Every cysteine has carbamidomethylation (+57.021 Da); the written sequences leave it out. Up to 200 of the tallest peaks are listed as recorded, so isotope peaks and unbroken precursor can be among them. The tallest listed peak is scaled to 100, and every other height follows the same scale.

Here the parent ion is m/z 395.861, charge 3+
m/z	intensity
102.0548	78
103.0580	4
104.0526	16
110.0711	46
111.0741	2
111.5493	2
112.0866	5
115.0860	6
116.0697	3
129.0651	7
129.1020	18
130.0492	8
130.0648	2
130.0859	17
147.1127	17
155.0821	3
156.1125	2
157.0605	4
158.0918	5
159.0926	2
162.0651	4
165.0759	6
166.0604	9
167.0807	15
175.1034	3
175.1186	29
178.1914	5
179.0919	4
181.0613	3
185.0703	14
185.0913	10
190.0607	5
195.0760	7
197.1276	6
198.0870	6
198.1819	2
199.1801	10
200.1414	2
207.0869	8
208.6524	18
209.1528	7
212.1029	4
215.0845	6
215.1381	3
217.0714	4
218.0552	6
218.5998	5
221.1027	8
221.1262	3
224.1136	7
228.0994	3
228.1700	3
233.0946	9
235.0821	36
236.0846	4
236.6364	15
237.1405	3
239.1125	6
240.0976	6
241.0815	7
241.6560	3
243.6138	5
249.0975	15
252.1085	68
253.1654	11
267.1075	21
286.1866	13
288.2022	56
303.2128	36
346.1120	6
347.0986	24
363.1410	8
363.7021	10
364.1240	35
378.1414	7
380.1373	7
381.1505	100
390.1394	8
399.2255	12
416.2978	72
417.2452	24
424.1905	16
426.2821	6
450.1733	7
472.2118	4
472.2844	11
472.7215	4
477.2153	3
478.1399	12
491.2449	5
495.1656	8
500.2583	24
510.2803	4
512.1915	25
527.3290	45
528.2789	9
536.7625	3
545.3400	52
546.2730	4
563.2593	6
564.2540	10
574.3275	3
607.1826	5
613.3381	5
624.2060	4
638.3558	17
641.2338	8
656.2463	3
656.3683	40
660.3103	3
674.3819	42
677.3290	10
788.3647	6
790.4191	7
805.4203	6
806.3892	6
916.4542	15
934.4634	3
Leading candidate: NHEMEEIRK (99%)
Formula: C48H80N16O17S | Theoretical neutral mass: 1184.5608 Da | Intensity explained: 59% | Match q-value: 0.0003 | Order taken from the database: N1-H2
Interpreted peaks: immonium E = 102.0548, immonium E isotope = 103.0580, immonium M = 104.0526, immonium H = 110.0711, immonium H isotope = 111.0741, immonium R-NH3 = 112.0866, y1-H2O = 129.1020, y1-NH3 = 130.0859, y1 = 147.1127, y3-NH3 2+ = 200.1414, y3 2+ = 208.6524, y3 2+ isotope = 209.1528, a2 = 224.1136, b2-NH3 = 235.0821, b2-NH3 isotope = 236.0846, int(HE-CO) = 239.1125, int(HE-H2O) = 249.0975, b2 = 252.1085, int(HE) = 267.1075, y2-NH3 = 286.1866, y2 = 303.2128, b3-H2O = 363.1410, b3-NH3 = 364.1240, b3 = 381.1505, y3 = 416.2978, b4-NH3 = 495.1656, b4 = 512.1915, y4-H2O = 527.3290, int(EEIR) = 528.2789, y4 = 545.3400, b5-NH3 = 624.2060, b5 = 641.2338, y5-H2O = 656.3683, y5 = 674.3819, y6 = 805.4203, y7-H2O = 916.4542, y7 = 934.4634

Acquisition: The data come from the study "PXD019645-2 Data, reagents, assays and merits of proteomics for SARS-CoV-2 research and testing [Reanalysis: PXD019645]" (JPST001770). The proteins were cleaved with trypsin. MS instrument: Orbitrap Fusion Lumos.